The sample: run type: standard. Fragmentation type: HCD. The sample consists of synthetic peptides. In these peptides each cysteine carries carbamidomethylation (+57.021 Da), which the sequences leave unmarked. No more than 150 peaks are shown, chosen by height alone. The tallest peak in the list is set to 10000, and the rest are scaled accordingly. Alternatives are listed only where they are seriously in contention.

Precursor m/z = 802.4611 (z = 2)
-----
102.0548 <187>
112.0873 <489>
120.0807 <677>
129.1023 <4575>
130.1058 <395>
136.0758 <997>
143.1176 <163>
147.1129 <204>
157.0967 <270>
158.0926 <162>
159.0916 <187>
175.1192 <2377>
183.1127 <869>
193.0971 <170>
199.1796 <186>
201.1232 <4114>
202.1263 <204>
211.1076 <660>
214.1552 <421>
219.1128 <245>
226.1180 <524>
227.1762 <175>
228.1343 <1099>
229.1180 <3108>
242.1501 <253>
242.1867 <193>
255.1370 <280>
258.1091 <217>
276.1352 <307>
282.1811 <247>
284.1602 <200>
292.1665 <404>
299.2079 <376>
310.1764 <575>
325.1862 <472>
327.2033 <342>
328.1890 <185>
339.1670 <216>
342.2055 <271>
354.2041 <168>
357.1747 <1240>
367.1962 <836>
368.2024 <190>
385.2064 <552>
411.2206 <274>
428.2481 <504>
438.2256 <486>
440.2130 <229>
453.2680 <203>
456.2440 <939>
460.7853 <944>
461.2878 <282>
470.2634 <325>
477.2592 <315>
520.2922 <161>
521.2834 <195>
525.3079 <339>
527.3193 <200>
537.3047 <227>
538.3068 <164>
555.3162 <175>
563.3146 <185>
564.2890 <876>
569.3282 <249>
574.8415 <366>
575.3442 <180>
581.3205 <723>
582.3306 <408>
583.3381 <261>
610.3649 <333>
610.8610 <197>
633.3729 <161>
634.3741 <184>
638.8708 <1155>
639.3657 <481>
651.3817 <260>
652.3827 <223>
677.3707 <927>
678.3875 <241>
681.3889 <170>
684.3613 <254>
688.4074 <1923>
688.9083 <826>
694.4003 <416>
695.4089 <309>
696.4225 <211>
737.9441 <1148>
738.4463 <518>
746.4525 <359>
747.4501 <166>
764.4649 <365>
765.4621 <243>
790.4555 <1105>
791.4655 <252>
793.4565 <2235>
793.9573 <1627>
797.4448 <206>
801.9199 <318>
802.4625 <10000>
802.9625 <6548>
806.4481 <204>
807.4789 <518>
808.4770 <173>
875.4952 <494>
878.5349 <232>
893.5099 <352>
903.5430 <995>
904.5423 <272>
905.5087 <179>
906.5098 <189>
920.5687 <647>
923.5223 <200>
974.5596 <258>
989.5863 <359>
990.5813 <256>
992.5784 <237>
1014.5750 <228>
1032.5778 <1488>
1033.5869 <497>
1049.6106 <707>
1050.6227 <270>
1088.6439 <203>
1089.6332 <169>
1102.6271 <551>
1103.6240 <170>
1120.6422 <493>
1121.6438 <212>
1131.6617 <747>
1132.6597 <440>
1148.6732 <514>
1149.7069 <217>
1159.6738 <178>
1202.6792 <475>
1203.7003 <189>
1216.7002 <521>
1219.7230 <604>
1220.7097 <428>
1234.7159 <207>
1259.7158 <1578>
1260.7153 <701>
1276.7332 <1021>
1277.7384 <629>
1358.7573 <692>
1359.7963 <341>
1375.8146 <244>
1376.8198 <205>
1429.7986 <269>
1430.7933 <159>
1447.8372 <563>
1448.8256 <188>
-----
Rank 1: EVVGAVELLLSYRR
Assignment confidence: firm
Also possible: none
Chemical formula: C72H122N20O21
Calculated mass: 1602.9093 Da
Mass error: -1.1 ppm
Bond coverage: 11 of 13
Residues whose order the peaks leave open: S11-R13
Fragment annotation: a1+ 102.0548 | immonium R-NH3 112.0873 | int. VG-CO 129.1023 | int. VG-CO isotope 130.1058 | immonium Y 136.0758 | int. VG 157.0967 | y1-NH3+ 158.0926 | y1+ 175.1192 | int. LL-CO 199.1796 | a2+ 201.1232 | a2+ isotope 202.1263 | b2-H2O+ 211.1076 | int. LL 227.1762 | int. VGA 228.1343 | b2+ 229.1180 | b3-H2O+ 310.1764 | int. VVGA 327.2033 | b3+ 328.1890 | int. VEL 342.2055 | int. GAVE 357.1747 | b4-H2O+ 367.1962 | b4-H2O+ isotope 368.2024 | b4+ 385.2064 | a5+ 428.2481 | b5+ 456.2440 | y7++ 460.7853 | y7++ isotope 461.2878 | y3-NH3+ 477.2592 | y8++ 525.3079 | a6+ 527.3193 | b6-H2O+ 537.3047 | b6-H2O+ isotope 538.3068 | b6+ 555.3162 | y4-H2O+ 563.3146 | y4-NH3+ 564.2890 | y9++ 574.8415 | y9++ isotope 575.3442 | y4+ 581.3205 | y10++ 610.3649 | y10++ isotope 610.8610 | y11++ 638.8708 | y5-NH3+ 677.3707 | b7+ 684.3613 | y12++ 688.4074 | y12++ isotope 688.9083 | y5+ 694.4003 | y5+ isotope 695.4089 | y13++ 737.9441 | y13++ isotope 738.4463 | y6-NH3+ 790.4555 | y6-NH3+ isotope 791.4655 | precursor-H2O++ 793.4565 | precursor-H2O++ isotope 793.9573 | b8+ 797.4448 | precursor++ 802.4625 | precursor++ isotope 802.9625 | y6+ 807.4789 | y6+ isotope 808.4770 | y7-NH3+ 903.5430 | y7-NH3+ isotope 904.5423 | y7+ 920.5687 | y8-NH3+ 1032.5778 | y8-NH3+ isotope 1033.5869 | y8+ 1049.6106 | y8+ isotope 1050.6227 | y9-NH3+ 1131.6617 | y9-NH3+ isotope 1132.6597 | y9+ 1148.6732 | y10-NH3+ 1202.6792 | y10+ 1219.7230 | y11-NH3+ 1259.7158 | y11-NH3+ isotope 1260.7153 | y11+ 1276.7332 | y11+ isotope 1277.7384 | y12-NH3+ 1358.7573 | y12+ 1375.8146 | y12+ isotope 1376.8198 | b13+ 1429.7986 | b13+ isotope 1430.7933